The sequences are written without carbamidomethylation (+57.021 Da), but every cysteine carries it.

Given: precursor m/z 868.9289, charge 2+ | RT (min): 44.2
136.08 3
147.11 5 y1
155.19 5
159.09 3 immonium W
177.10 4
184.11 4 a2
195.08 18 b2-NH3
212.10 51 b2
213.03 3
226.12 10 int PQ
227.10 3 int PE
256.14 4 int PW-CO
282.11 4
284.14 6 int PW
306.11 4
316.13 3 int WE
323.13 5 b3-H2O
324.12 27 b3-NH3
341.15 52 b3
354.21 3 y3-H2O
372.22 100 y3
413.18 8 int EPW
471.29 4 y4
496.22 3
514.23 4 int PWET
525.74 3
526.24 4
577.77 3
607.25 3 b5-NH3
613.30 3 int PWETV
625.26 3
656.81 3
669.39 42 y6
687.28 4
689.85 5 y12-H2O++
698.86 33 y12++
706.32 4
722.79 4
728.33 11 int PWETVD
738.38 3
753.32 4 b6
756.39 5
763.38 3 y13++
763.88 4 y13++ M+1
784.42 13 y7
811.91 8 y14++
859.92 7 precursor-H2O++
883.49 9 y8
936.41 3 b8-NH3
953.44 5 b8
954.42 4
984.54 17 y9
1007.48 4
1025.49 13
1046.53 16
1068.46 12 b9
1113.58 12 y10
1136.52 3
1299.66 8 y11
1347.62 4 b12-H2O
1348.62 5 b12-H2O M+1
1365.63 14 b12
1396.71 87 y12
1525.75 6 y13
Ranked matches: {"NPEPWETVDPTVPQK": "high, 99%"}
Modified residues: none
Formula: C78H117N19O26
Calculated monoisotopic mass: 1735.8417 Da
Matched intensity: 86%
Cleavages seen: 12 of 14
Neutral mass: 1735.843 Da
Order not shown by the fragments: P10-T11, P13-Q14

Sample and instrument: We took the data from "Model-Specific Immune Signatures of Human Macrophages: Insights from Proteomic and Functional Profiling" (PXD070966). Sample source (organism): Homo sapiens. Recorded for this sample: material: PBMC-derived macrophages; treatment: untreated; time: 48 h; medium: RPMI-1640 with 5% human serum and M-CSF. Proteins were subjected to digestion with trypsin. Fragment spectra were generated by HCD and measured on Orbitrap Exploris 480.